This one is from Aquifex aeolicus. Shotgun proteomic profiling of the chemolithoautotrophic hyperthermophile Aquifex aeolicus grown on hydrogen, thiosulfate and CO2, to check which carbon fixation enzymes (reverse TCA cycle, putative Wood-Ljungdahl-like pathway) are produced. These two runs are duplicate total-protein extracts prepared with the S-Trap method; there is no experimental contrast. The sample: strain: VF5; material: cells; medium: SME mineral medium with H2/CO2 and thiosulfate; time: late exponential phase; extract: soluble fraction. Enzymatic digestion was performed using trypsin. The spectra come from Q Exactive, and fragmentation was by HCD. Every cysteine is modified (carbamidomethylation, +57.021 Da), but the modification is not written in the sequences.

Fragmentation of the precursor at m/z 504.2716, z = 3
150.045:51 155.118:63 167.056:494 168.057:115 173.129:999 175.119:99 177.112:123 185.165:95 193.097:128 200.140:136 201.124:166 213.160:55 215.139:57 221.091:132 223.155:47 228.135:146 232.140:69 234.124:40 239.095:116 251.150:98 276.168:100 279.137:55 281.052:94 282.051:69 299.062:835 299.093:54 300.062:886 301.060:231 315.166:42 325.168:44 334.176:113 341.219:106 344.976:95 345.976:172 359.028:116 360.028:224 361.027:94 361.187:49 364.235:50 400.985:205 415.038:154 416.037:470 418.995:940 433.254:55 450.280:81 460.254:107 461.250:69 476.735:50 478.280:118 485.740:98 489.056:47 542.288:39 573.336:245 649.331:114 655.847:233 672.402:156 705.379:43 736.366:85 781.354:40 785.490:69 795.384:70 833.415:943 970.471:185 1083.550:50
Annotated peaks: 175.119 = y1 | 276.168 = y2 | 649.331 = y5 | 325.168 = y5++ | 736.366 = y6 | 833.415 = y7 | 970.471 = y8 | 485.740 = y8++ | 1083.550 = y9 | 542.288 = y9++ | 655.847 = y11++ | 705.379 = y12++ | 201.124 = b2 | 315.166 = b3 | 476.735 = y8-H2O++ | 173.129 = a2 | 341.219 = internal NLL | 364.235 = internal LLH | 478.280 = internal NLLH
Proposed peptides: {"TVNLLHPSPFETR": "high"}
Modified residues: none
Formula: C68H107N19O20
Calculated mass: 1509.7940 Da
Precursor error: -0.7 ppm
Explained intensity: 31%
Neutral mass: 1509.793 Da
Stretches of unproven order: P9-E11
Likely co-fragmented peptide: GYLVLVEGR (2+, m/z 503.29): 221.091 = b2 | 232.140 = y2 | 334.176 = b3 | 460.254 = y4 | 573.336 = y5 | 672.402 = y6 | 785.490 = y7